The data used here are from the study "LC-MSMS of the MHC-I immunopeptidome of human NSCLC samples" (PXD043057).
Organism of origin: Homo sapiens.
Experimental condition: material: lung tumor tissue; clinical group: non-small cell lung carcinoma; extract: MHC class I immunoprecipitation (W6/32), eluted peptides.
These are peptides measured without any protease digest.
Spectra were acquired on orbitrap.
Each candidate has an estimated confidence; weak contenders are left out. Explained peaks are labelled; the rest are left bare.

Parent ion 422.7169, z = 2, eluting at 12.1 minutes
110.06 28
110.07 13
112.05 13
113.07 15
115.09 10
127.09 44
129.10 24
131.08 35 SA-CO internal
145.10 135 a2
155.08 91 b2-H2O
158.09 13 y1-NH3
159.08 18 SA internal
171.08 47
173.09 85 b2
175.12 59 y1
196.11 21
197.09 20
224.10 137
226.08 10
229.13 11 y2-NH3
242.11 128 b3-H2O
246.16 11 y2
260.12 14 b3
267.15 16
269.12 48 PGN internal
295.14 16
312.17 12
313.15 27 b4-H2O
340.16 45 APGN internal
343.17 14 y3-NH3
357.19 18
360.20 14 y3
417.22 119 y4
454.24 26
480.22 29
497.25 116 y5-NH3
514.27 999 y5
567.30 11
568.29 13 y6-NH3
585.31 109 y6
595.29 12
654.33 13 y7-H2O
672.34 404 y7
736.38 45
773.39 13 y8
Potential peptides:
  ATSAPGNAR, 0.99
Mods: none
Molecular formula: C33H57N13O13
Intensity explained: 82%
Bonds covered: 8 of 8
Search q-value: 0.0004
From protein: Scavenger receptor cysteine-rich domain-containing protein DMBT1 (DMBT1, Q9UGM3)
Organism: Homo sapiens
Measured neutral mass: 843.419 Da